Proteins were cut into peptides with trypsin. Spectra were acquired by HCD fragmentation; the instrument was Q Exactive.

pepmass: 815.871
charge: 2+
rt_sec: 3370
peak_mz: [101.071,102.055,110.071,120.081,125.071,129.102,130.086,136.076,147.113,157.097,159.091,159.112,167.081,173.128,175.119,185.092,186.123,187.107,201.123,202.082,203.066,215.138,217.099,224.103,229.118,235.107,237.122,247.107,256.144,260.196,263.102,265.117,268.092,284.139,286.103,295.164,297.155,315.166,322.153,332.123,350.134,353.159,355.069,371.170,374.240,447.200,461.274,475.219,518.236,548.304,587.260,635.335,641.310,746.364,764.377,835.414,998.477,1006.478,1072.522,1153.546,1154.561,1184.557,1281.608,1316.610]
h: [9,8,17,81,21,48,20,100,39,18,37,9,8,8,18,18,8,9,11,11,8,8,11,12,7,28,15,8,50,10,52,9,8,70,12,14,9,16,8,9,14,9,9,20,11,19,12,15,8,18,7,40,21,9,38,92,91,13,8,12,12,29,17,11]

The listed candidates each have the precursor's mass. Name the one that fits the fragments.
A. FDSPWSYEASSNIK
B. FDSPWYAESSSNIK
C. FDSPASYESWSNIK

FDSPWYAESSSNIK, candidate B. b and y ions matched in the spectrum: 11 for A, 14 for B and 9 for C.

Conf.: 99%
Peak identities: 102.055 is imm E, 120.081 is imm F, 129.102 is y1-H2O, 130.086 is y1-NH3, 136.076 is imm Y, 147.113 is y1, 157.097 is internal-SP-CO, 159.091 is imm W, 167.081 is internal-SP-H2O, 185.092 is internal-SP, 202.082 is internal-SN, 203.066 is internal-DS, 235.107 is a2, 256.144 is internal-PW-CO, 260.196 is y2, 263.102 is b2, 284.139 is internal-PW, 297.155 is internal-SNI-H2O, 315.166 is internal-SNI, 332.123 is b3-H2O, 350.134 is b3, 353.159 is internal-SPW-H2O, 371.170 is internal-SPW, 374.240 is y3, 447.200 is internal-PWY, 461.274 is y4, 518.236 is internal-PWYA, 548.304 is y5, 635.335 is y6, 641.310 is y11^2, 746.364 is y7-H2O, 764.377 is y7, 835.414 is y8, 998.477 is y9, 1184.557 is y10, 1281.608 is y11